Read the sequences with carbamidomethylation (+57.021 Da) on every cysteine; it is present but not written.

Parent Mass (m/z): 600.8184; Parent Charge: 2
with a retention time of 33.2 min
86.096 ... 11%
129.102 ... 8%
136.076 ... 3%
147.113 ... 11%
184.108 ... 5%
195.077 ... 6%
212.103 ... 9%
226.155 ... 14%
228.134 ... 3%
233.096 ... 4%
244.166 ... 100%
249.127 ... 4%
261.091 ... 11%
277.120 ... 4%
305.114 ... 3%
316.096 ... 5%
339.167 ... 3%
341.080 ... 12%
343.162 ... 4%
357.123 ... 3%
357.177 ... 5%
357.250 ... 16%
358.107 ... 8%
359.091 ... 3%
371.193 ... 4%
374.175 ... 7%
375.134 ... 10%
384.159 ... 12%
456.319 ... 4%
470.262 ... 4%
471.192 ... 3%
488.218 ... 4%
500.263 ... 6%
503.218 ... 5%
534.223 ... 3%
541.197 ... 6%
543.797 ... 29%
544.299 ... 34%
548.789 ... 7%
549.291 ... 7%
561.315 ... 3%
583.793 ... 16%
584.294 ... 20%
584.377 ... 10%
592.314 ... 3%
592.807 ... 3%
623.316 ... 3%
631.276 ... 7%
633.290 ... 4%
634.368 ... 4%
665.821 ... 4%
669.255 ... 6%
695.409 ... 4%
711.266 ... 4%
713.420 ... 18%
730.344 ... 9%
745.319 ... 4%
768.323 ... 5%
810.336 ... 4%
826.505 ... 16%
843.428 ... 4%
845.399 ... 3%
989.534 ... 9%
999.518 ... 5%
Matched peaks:
- 147.11: y1 +K
- 244.17: y2 +P
- 357.25: y3 +L
- 456.32: y4 +V
- 584.38: y5 +Q
- 713.42: y6 +E
- 826.51: y7 +I
- 989.53: y8 +M[+31.9898]
- 543.80: y9++ +P
- 212.10: b2 +NP
- 375.13: b3 +M[+31.9898]
- 488.22: b4 +I
- 745.32: b6 +EQ
- 129.10: y1-H2O
- 226.16: y2-H2O
- 695.41: y6-H2O
- 195.08: b2-NH3
- 357.12: b3-H2O
- 358.11: b3-NH3
- 471.19: b4-NH3
- 184.11: a2
- 228.13: int. QV
- 233.10: int. PM[+31.9898]-CO
- 249.13: int. M[+31.9898]I-CO
- 261.09: int. PM[+31.9898]
- 277.12: int. M[+31.9898]I
- 339.17: int. EQV-H2O
- 357.18: int. EQV
- 371.19: int. IEQ
- 374.18: int. PM[+31.9898]I
- 470.26: int. IEQV
- 503.22: int. PM[+31.9898]IE
- 534.22: int. M[+31.9898]IEQ
- 631.28: int. PM[+31.9898]IEQ
- 730.34: int. PM[+31.9898]IEQV
- 86.10: L/I immonium
- 544.30: y9++ iso1
Matches:
1. NPM[+31.9898]IEQVLPK, 90%
PTMs: dioxidation on M3 | Formula: C52H89N13O17S | Calculated mass: 1199.6220 Da | Precursor mass error: +0.2 ppm | Intensity explained: 72% | Cleavages seen: 9 of 9 | Order not shown by the fragments: none

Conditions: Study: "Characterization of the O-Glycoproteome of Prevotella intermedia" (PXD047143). Sample species: Prevotella intermedia ATCC 25611 = DSM 20706. Sample details: strain: ATCC 25611. The enzyme used for digestion was trypsin. For these measurements the instrument was Orbitrap Fusion Lumos.